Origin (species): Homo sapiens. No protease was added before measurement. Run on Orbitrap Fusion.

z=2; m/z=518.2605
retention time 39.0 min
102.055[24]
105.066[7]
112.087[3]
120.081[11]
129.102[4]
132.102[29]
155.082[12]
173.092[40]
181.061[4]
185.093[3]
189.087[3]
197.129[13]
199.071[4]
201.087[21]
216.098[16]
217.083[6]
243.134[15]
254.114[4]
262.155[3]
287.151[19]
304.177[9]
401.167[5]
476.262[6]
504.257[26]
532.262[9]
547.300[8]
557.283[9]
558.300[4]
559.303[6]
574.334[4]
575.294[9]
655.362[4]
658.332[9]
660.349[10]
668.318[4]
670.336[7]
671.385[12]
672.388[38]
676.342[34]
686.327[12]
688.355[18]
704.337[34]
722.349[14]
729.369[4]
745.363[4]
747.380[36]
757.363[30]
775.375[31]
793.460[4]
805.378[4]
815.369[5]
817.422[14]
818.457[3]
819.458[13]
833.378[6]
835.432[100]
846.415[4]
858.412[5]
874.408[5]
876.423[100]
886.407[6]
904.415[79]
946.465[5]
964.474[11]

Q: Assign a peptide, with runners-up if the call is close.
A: AEFRPSSEI
Probability correct: 99%

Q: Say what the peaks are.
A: 102.055: immonium E, 112.087: immonium R-NH3, 120.081: immonium F, 132.102: y1, 173.092: a2, 185.093: int. PS, 189.087: int. SE-CO, 199.071: int. SE-H2O, 201.087: b2, 217.083: int. SE, 243.134: y2-H2O, 304.177: int. FR, 401.167: int. PSSE, 476.262: a4, 504.257: b4, 532.262: y5, 670.336: b6-H2O, 747.380: a7, 757.363: b7-H2O, 775.375: b7, 817.422: y7-H2O, 835.432: y7, 876.423: a8, 886.407: b8-H2O, 904.415: b8, 946.465: y8-H2O, 964.474: y8